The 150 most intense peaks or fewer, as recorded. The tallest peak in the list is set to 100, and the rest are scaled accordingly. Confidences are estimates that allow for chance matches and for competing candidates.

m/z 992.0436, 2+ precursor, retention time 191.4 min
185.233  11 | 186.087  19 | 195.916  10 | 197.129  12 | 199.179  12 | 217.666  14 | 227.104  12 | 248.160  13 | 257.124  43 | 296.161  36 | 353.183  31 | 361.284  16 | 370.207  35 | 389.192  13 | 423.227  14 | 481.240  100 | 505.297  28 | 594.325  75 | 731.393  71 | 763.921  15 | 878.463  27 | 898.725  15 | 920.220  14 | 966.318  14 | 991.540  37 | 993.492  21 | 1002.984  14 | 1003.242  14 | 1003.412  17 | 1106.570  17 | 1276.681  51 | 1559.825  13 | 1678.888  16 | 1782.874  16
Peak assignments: [(186.09, "GQ internal"), (197.13, "a2"), (227.10, "PE internal"), (248.16, "y2"), (257.12, "AGQ internal"), (296.16, "b3"), (353.18, "b4"), (370.21, "LAGQ internal"), (481.24, "b5"), (505.30, "y5"), (594.33, "b6"), (731.39, "y7"), (878.46, "y8"), (1106.57, "y10"), (1276.68, "y12")]
Best match: [Glu->pyro-Glu]-ELAGQLIGLLDFPEGTVTK 75%
Neutral mass: 1982.073 Da

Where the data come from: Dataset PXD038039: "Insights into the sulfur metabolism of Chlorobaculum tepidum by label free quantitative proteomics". Taxonomy: Chlorobaculum tepidum TLS. Label-free proteomics of the green sulfur bacterium Chlorobaculum tepidum at different metabolic states: sulfur production (10 h), start (20 h) and end (40 h) of sulfur consumption after incubation. Whole cell lysates and purified extracellular sulfur globules were analysed. Experimental condition: material: whole cell lysate; time: 40 hours post incubation. The digest was prepared with trypsin. These are HCD spectra.